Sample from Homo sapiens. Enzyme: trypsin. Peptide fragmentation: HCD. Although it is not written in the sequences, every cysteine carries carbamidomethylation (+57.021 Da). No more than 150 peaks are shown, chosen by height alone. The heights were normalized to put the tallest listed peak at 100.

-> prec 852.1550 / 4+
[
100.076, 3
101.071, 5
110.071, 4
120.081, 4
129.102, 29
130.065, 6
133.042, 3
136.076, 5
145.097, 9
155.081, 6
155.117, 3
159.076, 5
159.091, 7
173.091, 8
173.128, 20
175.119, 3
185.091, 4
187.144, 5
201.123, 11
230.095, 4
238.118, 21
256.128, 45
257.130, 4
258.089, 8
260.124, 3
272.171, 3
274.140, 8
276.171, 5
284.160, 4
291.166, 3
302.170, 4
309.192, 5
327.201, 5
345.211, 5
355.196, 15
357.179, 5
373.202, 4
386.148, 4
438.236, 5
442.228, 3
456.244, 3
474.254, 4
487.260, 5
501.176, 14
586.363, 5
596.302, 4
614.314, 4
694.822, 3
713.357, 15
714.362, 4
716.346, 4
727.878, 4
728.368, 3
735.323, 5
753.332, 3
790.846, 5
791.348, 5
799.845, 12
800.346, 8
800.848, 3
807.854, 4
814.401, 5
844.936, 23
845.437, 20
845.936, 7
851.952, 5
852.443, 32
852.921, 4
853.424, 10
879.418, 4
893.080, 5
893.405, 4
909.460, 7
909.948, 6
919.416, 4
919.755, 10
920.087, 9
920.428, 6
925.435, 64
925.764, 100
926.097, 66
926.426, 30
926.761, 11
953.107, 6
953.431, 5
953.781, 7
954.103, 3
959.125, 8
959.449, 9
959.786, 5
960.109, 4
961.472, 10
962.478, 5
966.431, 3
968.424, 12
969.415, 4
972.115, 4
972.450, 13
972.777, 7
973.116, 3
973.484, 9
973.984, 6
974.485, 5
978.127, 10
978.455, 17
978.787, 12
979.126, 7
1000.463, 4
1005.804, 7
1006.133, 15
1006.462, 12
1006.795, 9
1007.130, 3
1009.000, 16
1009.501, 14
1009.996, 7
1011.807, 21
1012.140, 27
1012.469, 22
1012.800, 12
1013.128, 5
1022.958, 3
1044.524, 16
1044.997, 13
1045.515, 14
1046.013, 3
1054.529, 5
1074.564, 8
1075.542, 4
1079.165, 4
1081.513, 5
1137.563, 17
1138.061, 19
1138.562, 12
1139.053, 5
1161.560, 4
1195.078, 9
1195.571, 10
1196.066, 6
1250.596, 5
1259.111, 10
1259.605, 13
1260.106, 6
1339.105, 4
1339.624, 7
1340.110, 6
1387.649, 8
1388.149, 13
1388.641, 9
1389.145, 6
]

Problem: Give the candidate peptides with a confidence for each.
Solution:
  ATTVTGTPCQDWAAQEPHRHSIFTPETNPR - 99%

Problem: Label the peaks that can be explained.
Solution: imm. Q = 101.071, imm. H = 110.071, imm. F = 120.081, imm. C(cam) = 133.042, a2 = 145.097, b2-H2O = 155.081, TG internal = 159.076, imm. W = 159.091, b2 = 173.091, TV-CO internal = 173.128, y1 = 175.119, TV internal = 201.123, PC-CO internal = 230.095, b3-H2O = 256.128, b3-H2O M+1 = 257.130, PC internal = 258.089, TGT internal = 260.124, y2 = 272.171, b3 = 274.140, TTV-H2O internal = 284.160, TTV internal = 302.170, a4 = 345.211, b4-H2O = 355.196, y6++ = 357.179, b4 = 373.202, PCQ internal = 386.148, b5-H2O = 456.244, b5 = 474.254, y4 = 487.260, PCQD internal = 501.176, b7-H2O = 614.314, y6 = 713.357, y6 M+1 = 714.362, y12++ = 727.878, y7 = 814.401, y14++ = 844.936, y14++ M+1 = 845.437, y14++ M+2 = 845.936, y22+++ = 893.080, y15++ = 909.460, y23+++ = 925.435, y23+++ M+1 = 925.764, y23+++ M+2 = 926.097, y23+++ M+3 = 926.426, y24+++ = 959.125, y8 = 961.472, y8 M+1 = 962.478, y16++ = 973.484, y16++ M+1 = 973.984, y16++ M+2 = 974.485, y25+++ = 978.127, y25+++ M+1 = 978.455, y25+++ M+2 = 978.787, y25+++ M+3 = 979.126, y17++ = 1009.000, y17++ M+1 = 1009.501, y17++ M+2 = 1009.996, y26+++ = 1011.807, y26+++ M+1 = 1012.140, y26+++ M+2 = 1012.469, y26+++ M+3 = 1012.800, y18++ = 1044.524, y9 = 1074.564, y19++ = 1137.563, y19++ M+1 = 1138.061, y19++ M+2 = 1138.562, y20++ = 1195.078, y20++ M+1 = 1195.571, y20++ M+2 = 1196.066, y21-NH3++ = 1250.596, y21++ = 1259.111, y21++ M+1 = 1259.605, y21++ M+2 = 1260.106, y22++ = 1339.105, y23++ = 1387.649, y23++ M+1 = 1388.149, y23++ M+2 = 1388.641, y23++ M+3 = 1389.145